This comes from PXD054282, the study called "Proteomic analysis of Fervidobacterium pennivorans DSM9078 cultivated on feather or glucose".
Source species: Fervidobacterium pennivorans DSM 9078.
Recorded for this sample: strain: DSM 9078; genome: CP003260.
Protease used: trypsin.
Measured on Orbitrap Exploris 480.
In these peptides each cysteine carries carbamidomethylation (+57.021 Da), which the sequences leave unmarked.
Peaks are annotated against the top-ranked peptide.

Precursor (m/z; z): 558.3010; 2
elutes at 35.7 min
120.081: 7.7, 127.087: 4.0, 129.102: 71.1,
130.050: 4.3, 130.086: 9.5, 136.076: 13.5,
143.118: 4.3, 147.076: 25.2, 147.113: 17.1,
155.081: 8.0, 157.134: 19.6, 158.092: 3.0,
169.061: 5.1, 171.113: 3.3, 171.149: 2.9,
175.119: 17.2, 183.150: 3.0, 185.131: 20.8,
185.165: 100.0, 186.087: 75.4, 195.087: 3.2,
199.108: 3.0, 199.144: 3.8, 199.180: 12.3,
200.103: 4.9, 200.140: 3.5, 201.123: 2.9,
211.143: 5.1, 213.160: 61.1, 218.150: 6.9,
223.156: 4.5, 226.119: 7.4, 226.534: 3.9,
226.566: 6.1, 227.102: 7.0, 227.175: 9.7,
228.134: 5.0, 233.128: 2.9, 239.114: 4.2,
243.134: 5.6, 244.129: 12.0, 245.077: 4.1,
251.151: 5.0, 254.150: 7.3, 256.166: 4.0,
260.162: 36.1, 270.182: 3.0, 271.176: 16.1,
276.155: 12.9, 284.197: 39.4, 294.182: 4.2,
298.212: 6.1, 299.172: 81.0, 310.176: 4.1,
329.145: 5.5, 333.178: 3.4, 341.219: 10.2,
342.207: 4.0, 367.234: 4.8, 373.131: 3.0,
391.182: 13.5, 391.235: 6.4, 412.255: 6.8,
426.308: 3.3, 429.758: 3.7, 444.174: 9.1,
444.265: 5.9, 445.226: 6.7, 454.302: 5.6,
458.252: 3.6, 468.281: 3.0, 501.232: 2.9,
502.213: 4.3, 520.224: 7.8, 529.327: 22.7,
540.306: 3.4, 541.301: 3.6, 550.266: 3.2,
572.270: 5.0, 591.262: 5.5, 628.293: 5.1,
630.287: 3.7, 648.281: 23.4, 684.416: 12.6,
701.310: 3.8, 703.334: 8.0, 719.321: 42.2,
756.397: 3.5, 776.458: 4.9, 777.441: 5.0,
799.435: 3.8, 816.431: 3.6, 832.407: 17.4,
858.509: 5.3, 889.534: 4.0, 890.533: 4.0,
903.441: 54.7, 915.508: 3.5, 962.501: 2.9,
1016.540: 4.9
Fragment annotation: y2 +KE at 276.155 | y3 +D at 391.182 | y4 +E at 520.224 | y5 +A at 591.262 | y6 +G at 648.281 | y7 +A at 719.321 | y8 +I at 832.407 | y9 +A at 903.441 | b2 +VI at 213.160 | b3 +A at 284.197 | y1-18 at 130.050 | y4-18 at 502.213 | y7-18 at 701.310 | a2 at 185.165 | int(AGA) at 200.103 | int(AIA) at 256.166 | int(IAI) at 298.212 | int(AGAE) at 329.145
Proposed peptide: VIAIAGAEDKE
Confidence: 0.99
PTMs: none
Calculated mass: 1114.5870 Da
Precursor error: +0.4 ppm
Explained intensity: 35%
Cleavages seen: 8 of 10
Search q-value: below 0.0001
Source protein: Phosphotransacetylase (Ferpe_2063, H9UF16)
Observed mass: 1114.587 Da
Cleavage: one end was not made by the enzyme
Order not fixed by the main ion series: V1-I2, K10-E11